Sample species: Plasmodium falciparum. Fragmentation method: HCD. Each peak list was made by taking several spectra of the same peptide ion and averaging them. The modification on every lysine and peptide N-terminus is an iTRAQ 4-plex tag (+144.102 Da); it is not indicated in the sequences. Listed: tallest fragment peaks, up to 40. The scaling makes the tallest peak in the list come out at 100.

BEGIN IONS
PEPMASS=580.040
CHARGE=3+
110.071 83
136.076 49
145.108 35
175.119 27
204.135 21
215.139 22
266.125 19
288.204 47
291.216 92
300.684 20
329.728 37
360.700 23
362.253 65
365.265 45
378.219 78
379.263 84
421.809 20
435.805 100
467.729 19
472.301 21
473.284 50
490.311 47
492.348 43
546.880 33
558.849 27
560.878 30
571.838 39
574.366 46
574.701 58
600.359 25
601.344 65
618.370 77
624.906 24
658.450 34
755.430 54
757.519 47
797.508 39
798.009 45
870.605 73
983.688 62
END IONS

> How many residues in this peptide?
It has 11 residues.

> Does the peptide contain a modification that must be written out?
None to report.

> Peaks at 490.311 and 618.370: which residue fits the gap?
Peak-to-peak difference 128.059; matches glutamine (Q), residue mass 128.059.

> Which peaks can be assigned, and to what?
y1 +K 291.216
y2 +A 362.253
y3 +Q 490.311
y4 +Q 618.370
y5 +H 755.430
y5++ 378.219
b3 +LKQ 658.450
b3++ 329.728
b4 +V 757.519
b4++ 379.263
b5 +L 870.605
b5++ 435.805
b6 +L 983.688
b6++ 492.348
b7++ +H 560.878
b8++ +Q 624.906
y3-H2O 472.301
y3-NH3 473.284
y4-H2O 600.359
y4-NH3 601.344
parent-NH3+++ 574.366
internal-HQ 266.125
imm(H) 110.071
tag ion 145.108
parent-NH3+++ 13C 574.701

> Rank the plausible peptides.
#1 LKQVLLHQQAK, 0.99